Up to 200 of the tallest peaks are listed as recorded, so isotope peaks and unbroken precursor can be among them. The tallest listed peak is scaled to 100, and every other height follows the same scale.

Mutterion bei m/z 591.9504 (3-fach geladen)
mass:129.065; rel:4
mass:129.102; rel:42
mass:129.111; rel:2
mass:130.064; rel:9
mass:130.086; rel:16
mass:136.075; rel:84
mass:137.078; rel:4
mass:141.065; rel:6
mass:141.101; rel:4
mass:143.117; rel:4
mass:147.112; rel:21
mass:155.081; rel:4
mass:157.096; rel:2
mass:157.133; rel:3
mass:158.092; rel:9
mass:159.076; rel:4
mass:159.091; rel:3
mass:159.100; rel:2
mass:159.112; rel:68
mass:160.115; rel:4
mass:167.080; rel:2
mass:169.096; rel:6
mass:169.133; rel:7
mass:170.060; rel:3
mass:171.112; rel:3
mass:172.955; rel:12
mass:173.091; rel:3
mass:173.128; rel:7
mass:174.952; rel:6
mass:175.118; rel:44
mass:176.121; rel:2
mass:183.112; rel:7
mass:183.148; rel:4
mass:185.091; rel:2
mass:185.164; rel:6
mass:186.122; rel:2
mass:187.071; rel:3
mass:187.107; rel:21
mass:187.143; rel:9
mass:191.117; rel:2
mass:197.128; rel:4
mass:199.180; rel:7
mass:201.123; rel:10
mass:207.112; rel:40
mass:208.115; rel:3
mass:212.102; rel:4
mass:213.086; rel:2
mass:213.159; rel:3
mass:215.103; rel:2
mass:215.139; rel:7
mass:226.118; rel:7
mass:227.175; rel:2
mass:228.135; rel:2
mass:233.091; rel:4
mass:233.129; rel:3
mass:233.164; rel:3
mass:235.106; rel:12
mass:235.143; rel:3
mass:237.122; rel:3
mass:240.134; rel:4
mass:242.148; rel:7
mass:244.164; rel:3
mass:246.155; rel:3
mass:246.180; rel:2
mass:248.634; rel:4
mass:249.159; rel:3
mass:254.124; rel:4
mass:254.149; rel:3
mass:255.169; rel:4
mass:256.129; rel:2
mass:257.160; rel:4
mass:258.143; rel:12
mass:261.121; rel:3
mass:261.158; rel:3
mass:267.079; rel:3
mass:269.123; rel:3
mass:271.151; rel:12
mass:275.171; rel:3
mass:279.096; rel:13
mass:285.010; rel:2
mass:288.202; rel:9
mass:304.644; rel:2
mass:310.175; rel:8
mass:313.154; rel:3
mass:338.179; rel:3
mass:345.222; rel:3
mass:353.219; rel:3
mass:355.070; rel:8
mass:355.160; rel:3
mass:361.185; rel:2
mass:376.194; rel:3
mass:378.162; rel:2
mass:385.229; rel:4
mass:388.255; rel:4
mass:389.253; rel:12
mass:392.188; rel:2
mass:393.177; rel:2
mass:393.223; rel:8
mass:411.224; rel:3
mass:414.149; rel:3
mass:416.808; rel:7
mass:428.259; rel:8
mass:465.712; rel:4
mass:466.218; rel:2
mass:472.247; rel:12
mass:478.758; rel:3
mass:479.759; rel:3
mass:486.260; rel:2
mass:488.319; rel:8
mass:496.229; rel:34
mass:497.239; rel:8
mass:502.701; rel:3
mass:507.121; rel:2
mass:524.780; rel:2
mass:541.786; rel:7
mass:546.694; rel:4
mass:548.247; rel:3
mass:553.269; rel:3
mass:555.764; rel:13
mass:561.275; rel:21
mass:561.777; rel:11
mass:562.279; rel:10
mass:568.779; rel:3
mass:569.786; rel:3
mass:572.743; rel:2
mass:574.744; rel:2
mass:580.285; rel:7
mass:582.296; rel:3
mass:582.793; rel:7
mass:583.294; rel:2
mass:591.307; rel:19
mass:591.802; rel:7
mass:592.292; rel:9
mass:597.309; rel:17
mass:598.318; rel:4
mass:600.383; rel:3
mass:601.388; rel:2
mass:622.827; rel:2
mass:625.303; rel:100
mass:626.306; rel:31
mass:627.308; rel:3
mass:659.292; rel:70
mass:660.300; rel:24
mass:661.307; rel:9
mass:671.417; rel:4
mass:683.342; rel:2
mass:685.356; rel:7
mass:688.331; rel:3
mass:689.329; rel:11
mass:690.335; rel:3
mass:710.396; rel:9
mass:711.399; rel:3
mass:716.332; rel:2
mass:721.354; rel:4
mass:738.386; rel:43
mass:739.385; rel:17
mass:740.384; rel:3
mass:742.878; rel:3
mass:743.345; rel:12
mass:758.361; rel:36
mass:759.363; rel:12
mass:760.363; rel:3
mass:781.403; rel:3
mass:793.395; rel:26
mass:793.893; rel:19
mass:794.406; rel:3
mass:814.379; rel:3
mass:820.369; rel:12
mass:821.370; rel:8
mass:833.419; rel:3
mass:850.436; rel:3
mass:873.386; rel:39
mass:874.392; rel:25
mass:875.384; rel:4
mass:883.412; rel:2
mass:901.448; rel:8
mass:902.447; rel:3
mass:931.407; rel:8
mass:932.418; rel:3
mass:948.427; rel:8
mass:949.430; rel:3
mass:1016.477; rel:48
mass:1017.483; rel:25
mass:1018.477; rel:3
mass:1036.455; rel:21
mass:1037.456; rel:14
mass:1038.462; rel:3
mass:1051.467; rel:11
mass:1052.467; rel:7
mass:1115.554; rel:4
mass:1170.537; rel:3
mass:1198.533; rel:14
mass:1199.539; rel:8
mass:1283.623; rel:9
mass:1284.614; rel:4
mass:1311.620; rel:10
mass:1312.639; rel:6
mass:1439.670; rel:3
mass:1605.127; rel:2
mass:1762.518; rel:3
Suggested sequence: RNPQELYDVYCFAR
Est. probability: 99%
Precursor error: -0.6 ppm
Cleavages seen: 11 of 13
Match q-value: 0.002
Species: Homo sapiens
Precursor neutral mass: 1772.829 Da
Order not fixed by the main ion series: R1-N2, P3-Q4
Assignments: y1 (175.118), y2 (246.155), y3 (393.223), y4 (496.229), y5 (659.292), y6 (758.361), y7 (873.386), y8 (1036.455), b2 (271.151), b4²⁺ (248.634), b5 (625.303), b5²⁺ (313.154), b6 (738.386), b7 (901.448), b8 (1016.477), b9 (1115.554), y1-NH3 (158.092), y3-NH3 (376.194), y12-H2O²⁺ (743.345), b2-NH3 (254.124), b5-NH3²⁺ (304.644), b6-NH3 (721.354), b6-NH3²⁺ (361.185), a1 (129.111), a5 (597.309), a6 (710.396), int(DV-CO) (187.107), int(NP) (212.102), int(DV) (215.103), int(PQ) (226.118), int(YC) (267.079), int(YD) (279.096), int(PQE) (355.160), int(YDV) (378.162), int(YCF) (414.149), imm. Y (136.075), imm. Y+i (137.078), y1+i (176.121), a5+i (598.318), b5+i (626.306), b5+2i (627.308), y5+i (660.300), y5+2i (661.307), a6+i (711.399), b6+i (739.385), b6+2i (740.384), y6+i (759.363), y6+2i (760.363), y7+i (874.392), b7+i (902.447), b8+i (1017.483), y8+i (1037.456), y8+2i (1038.462)

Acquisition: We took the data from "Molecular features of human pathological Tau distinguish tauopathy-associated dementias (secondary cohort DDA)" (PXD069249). This one is from Homo sapiens. Pathological Tau was isolated from post-mortem brain tissue of people with different tauopathies to find disease-specific molecular features. This subset compares progressive supranuclear palsy, corticobasal degeneration and Pick's disease in one brain region (Brodmann area 39). Experimental condition: material: brain tissue, Brodmann area 39; extract: sarkosyl-insoluble fraction; clinical group: corticobasal degeneration. Peptides were generated by digestion with trypsin. The measurements used Q Exactive HF as the mass spectrometer and HCD for fragmentation.